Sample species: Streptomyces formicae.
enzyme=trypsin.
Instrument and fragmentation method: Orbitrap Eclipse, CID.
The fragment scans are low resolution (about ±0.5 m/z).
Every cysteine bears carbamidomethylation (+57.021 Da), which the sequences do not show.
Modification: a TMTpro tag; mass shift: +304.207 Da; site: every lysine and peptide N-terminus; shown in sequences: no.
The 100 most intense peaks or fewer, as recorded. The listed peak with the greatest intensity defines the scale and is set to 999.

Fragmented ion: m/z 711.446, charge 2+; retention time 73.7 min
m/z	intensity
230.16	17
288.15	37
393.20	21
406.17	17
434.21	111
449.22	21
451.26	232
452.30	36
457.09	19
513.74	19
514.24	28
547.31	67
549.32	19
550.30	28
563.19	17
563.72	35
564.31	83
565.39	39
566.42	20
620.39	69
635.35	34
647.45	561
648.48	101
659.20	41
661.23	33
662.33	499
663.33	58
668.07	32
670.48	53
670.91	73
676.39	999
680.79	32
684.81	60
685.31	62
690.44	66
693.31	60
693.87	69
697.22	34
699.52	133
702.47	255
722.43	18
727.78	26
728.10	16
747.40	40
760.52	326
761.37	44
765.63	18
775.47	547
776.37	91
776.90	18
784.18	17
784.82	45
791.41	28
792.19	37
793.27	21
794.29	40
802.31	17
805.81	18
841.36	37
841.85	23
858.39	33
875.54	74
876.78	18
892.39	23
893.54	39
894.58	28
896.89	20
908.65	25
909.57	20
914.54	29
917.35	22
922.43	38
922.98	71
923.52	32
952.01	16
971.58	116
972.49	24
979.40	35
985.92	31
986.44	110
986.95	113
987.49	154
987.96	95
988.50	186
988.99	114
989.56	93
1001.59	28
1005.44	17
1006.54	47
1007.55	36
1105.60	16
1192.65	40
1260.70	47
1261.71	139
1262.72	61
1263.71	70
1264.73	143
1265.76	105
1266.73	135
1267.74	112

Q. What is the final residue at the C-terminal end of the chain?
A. K, that is, lysine.

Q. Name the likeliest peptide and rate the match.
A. ELDIPVK
ID confidence: confident, 99%

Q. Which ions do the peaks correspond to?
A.
- 434.21: b1
- 451.26: y1
- 452.30: y1 isotope
- 547.31: b2
- 550.30: y2
- 647.45: y3
- 648.48: y3 isotope
- 662.33: b3
- 663.33: b3 isotope
- 702.47: p-18^2+
- 760.52: y4
- 761.37: y4 isotope
- 775.47: b4
- 776.37: b4 isotope
- 875.54: y5
- 971.58: b6
- 972.49: b6 isotope
- 988.50: y6

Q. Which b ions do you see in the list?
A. b1, b2, b3, b4 and b6.